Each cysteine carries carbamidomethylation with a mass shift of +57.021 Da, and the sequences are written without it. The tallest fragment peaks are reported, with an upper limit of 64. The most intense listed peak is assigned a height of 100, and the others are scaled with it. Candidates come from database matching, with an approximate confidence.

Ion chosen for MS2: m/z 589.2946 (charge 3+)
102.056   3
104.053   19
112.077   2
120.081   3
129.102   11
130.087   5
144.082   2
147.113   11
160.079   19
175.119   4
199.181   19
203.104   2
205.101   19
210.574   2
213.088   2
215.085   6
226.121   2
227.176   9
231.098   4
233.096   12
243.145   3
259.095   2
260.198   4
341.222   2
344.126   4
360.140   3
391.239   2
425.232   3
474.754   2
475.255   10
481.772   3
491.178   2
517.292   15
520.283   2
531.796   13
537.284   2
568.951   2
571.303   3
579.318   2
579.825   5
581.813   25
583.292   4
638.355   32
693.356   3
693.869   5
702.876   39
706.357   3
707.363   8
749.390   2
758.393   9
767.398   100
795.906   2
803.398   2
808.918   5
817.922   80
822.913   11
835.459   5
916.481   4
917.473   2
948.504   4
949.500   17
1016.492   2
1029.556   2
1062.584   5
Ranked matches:
- MTEELEALRSSSLGSR	99%
Elemental formula: C71H124N22O28S; Calculated monoisotopic mass: 1764.8676 Da; Precursor mass error: -3.2 ppm; Cleavages seen: 10 of 15; Protein match: Serine/threonine-protein kinase MRCK beta (CDC42BPB, Q9Y5S2); Residues: 842-857; Protein's organism: Homo sapiens; Precursor neutral mass: 1764.862 Da
Assignments: 102.056 [imm(E)], 104.053 [imm(M)], 175.119 [y1], 203.104 [internal-TE-CO], 205.101 [a2], 213.088 [internal-TE-H2O], 215.085 [b2-H2O], 231.098 [internal-TE], 233.096 [b2], 259.095 [internal-EE], 344.126 [b3-H2O], 360.140 [internal-TEE], 425.232 [y8++], 481.772 [y9++], 491.178 [b4], 517.292 [y10++], 581.813 [y11++], 583.292 [prec-H2O+++], 638.355 [y12++], 693.356 [y7], 693.869 [y13-H2O++], 702.876 [y13++], 758.393 [y14-H2O++], 767.398 [y14++], 808.918 [y15-H2O++], 817.922 [y15++]
Likely co-fragmented peptide: ILNKWEMLK (2+), giving 147.113 [y1], 227.176 [b2], 260.198 [y2], 391.239 [y3], 520.283 [y4], 706.357 [y5], 948.504 [y7]

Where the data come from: Organism(s): Homo sapiens. Recorded for this sample: material: cultured breast cancer cells. The enzyme used for digestion was trypsin. These are HCD spectra.